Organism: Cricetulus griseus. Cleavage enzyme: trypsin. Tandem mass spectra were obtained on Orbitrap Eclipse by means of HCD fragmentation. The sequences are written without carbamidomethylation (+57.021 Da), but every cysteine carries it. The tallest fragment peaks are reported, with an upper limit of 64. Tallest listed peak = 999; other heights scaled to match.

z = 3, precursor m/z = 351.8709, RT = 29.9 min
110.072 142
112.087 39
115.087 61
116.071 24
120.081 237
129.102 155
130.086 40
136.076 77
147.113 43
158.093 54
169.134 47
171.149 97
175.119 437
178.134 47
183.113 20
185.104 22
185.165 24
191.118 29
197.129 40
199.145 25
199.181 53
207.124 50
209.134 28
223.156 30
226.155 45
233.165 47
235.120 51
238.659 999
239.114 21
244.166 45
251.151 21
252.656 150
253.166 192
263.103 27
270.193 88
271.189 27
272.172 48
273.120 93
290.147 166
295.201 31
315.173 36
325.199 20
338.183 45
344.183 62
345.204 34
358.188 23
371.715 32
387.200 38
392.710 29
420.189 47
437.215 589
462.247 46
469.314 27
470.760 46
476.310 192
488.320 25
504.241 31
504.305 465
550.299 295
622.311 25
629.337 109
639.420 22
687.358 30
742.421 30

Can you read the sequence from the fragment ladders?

Taking the precursor at m/z 351.8709 with its charge of 3+, we get a neutral mass of 1052.591 Da.

From a start of water plus a proton (19.018), the y ions read from the C-terminal end:
y1 175.119: +156.101 = R
y2 290.147: +115.028 = D
y3 437.215: +147.068 = F
y4 550.299: +113.084 = L/I
y5 687.358: +137.059 = H
Beyond the last y ion, up to the whole peptide (MH+): 366.24 = a gap that this step does not resolve

b-ion ladder, read starting at the N-terminus, from a single proton (1.007):
b2 270.193: +269.186 = a gap consistent with L/I + R
b4 504.305: +234.112 = a gap consistent with A + Y, or F + S, or H + P

Given the precursor mass, the b ion at 270.193 and the y ion at 687.358 break bonds that are 97.05 apart: P

Result: [gap 269.186]PHLFDR, incomplete where a mass is shown. Leu and Ile weigh the same, so both are written L.

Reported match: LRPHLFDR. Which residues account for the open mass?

The gap of 269.186 is LR, calculated 269.185.
The whole peptide comes to 1052.588 Da, against 1052.591 measured.

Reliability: 0.99
What each peak is: [(110.07, "imm H"), (112.09, "imm R-NH3"), (120.08, "imm F"), (158.09, "y1-NH3"), (175.12, "y1"), (207.12, "int PH-CO"), (223.16, "int HL-CO"), (235.12, "int PH"), (251.15, "int HL"), (252.66, "b4^2+"), (253.17, "b2-NH3"), (263.10, "int FD"), (270.19, "b2"), (273.12, "y2-NH3"), (290.15, "y2"), (344.18, "y5^2+"), (392.71, "y6^2+"), (420.19, "y3-NH3"), (437.22, "y3"), (462.25, "y7-NH3^2+"), (470.76, "y7^2+"), (476.31, "a4"), (504.31, "b4"), (550.30, "y4"), (687.36, "y5")]